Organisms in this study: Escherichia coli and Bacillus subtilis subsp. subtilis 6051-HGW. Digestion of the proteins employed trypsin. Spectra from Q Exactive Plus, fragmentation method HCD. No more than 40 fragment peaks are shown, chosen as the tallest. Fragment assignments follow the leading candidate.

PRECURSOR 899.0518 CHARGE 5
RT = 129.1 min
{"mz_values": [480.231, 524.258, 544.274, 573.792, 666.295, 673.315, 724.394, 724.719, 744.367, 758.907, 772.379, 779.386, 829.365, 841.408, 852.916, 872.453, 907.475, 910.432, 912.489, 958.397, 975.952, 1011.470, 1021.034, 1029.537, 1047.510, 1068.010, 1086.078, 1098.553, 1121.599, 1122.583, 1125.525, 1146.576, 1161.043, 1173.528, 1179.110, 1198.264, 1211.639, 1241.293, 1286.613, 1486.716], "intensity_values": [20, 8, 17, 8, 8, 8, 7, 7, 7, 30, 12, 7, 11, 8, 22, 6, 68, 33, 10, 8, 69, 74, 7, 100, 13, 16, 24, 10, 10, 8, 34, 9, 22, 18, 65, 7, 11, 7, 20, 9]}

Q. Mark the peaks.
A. 480.231 (y(4)), 524.258 (b(9)++), 544.274 (internal PFLAD), 573.792 (b(10)++), 666.295 (y(6)), 673.315 (b(6)), 724.394 (b(19)+++), 758.907 (b(13)++), 772.379 (b(7)), 779.386 (y(14)++), 829.365 (y(7)), 852.916 (y(15)++), 907.475 (b(16)++), 910.432 (y(16)++), 958.397 (y(8)), 975.952 (y(17)++), 1011.470 (y(18)++), 1029.537 (b(18)++), 1047.510 (b(9)), 1068.010 (y(19)++), 1086.078 (b(19)++), 1121.599 (b(20)++), 1125.525 (y(20)++), 1146.576 (b(10)), 1161.043 (y(21)++), 1173.528 (y(10)), 1179.110 (b(21)++), 1286.613 (y(11)), 1486.716 (y(13))

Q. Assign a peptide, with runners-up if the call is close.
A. KVDDNTVQFVLTRPEAPFLADLAMDFASILSKEYADAMMK, near certain, 99%

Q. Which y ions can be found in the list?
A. y4, y6, y7, y8, y10, y11, y13, y14, y15, y16, y17, y18, y19, y20 and y21.